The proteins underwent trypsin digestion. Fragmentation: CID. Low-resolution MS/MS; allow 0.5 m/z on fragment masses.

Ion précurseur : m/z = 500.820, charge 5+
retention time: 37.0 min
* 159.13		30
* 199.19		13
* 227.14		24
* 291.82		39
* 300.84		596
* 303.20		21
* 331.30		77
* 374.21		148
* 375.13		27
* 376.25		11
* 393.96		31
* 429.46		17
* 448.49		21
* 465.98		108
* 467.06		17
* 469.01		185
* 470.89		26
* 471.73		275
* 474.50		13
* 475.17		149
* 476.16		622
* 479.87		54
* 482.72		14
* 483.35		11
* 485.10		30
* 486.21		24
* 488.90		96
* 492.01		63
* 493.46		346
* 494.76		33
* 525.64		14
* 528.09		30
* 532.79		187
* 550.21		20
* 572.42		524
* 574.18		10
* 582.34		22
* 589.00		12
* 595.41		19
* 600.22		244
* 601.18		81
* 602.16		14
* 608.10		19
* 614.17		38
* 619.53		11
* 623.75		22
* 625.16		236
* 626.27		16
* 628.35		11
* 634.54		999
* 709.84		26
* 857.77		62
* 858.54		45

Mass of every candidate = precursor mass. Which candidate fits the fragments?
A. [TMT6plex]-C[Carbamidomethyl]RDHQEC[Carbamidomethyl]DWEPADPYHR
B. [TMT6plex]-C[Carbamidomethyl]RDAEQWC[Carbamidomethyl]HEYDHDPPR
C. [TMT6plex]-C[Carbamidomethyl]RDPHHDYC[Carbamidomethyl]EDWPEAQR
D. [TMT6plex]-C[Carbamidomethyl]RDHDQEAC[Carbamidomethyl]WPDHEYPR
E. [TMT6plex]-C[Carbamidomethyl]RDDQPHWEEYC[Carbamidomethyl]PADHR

C - [TMT6plex]-C[Carbamidomethyl]RDPHHDYC[Carbamidomethyl]EDWPEAQR.

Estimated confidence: very strong
Assigned peaks:
303.20,y2
374.21,y3
600.22,y5
300.84,y5^2
331.30,b3^2
448.49,b5^2
857.77,b11^2
572.42,b11^3
634.54,b12^3
582.34,y5-H2O
159.13,imm(W)
375.13,y3 isotope
601.18,y5 isotope